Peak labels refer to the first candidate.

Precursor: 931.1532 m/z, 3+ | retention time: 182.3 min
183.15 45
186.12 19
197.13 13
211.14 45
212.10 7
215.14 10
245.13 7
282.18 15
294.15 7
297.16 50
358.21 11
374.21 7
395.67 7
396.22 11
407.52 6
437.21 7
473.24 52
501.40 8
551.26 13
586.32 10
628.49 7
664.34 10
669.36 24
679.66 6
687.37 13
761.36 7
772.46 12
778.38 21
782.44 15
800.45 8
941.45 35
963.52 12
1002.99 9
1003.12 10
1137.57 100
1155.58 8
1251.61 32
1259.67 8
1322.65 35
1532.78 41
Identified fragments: {"y3 +FDR": 437.21, "y4 +N": 551.26, "y5 +I": 664.34, "y6 +N": 778.38, "y7 +Y": 941.45, "y9 +PV": 1137.57, "y10 +N": 1251.61, "y11 +A": 1322.65, "y13 +PL": 1532.78, "b2 +PI": 211.14, "b3 +F": 358.21, "b4 +D": 473.24, "b5 +L": 586.32, "b6 +T": 687.37, "b7 +L": 800.45, "b8 +Y": 963.52, "b11 +PAQ": 1259.67, "y6-NH3": 761.36, "b6-H2O": 669.36, "b7-H2O": 782.44, "a2": 183.15, "a7": 772.46, "int PV": 197.13, "int NP": 212.10, "int LT": 215.14, "int PLA": 282.18, "int PAQ": 297.16, "int LYP": 374.21, "int PLAN": 396.22}
Matches: {"PIFDLTLYPAQPLANPVYNINFDR": 0.99}
Modified residues: none
Elemental formula: C132H195N31O36
Monoisotopic mass: 2790.4381 Da
Error: -0.1 ppm
Matched intensity: 88%
Bonds covered: 16 of 23
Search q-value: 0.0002
Observed mass: 2790.438 Da
Order not fixed by the main ion series: P1-I2, P9-Q11, P12-L13, P16-V17, F22-R24

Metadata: In terms of species, the sample is from Chlorobaculum tepidum TLS. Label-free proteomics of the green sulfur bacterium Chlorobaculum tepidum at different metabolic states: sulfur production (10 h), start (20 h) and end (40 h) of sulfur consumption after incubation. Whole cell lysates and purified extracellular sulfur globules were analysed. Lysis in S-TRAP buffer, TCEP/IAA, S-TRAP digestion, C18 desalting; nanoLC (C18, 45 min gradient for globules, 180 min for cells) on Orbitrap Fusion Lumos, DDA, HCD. The sample: material: whole cell lysate; time: 20 hours post incubation. Proteins were proteolysed with trypsin. Fragment ions were generated by HCD.